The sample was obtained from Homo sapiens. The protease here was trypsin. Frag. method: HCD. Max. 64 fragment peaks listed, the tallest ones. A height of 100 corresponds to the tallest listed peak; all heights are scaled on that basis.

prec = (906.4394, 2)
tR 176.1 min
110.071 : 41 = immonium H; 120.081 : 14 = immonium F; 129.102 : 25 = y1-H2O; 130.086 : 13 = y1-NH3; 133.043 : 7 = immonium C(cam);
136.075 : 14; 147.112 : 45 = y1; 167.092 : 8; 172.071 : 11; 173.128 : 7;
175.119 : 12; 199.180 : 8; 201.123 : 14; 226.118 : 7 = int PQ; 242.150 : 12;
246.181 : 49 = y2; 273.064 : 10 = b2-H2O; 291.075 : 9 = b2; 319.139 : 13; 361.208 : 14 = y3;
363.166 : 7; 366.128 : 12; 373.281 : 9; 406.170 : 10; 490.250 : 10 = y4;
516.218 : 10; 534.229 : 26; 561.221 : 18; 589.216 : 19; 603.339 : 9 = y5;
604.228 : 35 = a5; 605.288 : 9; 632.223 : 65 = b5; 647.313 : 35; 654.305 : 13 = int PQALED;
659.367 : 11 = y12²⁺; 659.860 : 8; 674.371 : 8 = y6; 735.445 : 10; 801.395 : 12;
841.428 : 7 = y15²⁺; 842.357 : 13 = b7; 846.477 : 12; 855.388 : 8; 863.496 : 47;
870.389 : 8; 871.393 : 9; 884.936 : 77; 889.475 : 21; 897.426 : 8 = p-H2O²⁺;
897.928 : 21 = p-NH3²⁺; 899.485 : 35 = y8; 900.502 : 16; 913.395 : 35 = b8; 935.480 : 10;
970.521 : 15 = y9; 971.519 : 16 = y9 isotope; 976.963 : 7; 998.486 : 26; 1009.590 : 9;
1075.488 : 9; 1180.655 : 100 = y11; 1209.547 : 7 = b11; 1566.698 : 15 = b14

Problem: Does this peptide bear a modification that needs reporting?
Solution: Yes, it is modified: carbamylation on the N-terminus and carbamidomethylation on C2.

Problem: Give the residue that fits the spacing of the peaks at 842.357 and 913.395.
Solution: Here the gap is 71.038, a match for alanine (A) with its residue mass of 71.037.

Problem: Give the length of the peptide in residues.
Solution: It has 16 residues.

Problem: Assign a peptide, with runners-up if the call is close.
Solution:
  [Carbamyl]-SC[Carbamidomethyl]FGHPLAPQALEDVK	high, 99%

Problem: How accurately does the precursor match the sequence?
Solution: Error -1.6 ppm vs. calculated m/z 906.4409.

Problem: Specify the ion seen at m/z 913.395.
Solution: m/z 913.395 is b8: the first 8 residues (SCFGHPLA), charge 1+.

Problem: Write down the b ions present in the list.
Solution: b2, b5, b7, b8, b11 and b14.